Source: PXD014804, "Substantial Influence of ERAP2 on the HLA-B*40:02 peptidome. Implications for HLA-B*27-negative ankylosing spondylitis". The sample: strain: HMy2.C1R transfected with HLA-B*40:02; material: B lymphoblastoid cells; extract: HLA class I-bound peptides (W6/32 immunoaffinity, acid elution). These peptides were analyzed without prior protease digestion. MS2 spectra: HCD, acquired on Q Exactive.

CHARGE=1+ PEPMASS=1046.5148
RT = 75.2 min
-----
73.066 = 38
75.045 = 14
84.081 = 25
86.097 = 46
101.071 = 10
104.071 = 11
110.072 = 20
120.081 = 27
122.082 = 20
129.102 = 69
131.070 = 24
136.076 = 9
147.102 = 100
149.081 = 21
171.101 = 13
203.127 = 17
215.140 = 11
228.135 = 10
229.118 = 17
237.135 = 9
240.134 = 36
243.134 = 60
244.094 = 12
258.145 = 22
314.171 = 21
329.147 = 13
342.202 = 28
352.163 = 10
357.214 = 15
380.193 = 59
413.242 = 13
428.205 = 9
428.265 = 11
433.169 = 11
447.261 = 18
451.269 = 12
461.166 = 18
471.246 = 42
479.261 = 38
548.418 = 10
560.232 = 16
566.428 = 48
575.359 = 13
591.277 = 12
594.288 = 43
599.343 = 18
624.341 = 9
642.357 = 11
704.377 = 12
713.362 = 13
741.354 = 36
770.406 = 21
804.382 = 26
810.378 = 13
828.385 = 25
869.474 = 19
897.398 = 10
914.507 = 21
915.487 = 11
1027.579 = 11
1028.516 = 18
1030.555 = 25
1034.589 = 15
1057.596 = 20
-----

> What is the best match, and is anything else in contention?
LEHVDFSSL
P(correct): 0.99

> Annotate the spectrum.
L/I immonium (86.10), H immonium (110.07), F immonium (120.08), a2 (215.14), b2 (243.13), HVD internal (352.16), b3 (380.19), a4 (451.27), b4 (479.26), b5 (594.29), a6 (713.36), b6 (741.35), y7 (804.38), b7-H2O (810.38), b7 (828.39)

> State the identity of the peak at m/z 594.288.
The peak at m/z 594.288 is b5: the first 5 residues (LEHVD), charge 1+.

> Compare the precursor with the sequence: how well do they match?
From the calculated m/z, 1046.5153, an error of -0.5 ppm follows.

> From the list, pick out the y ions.
y7.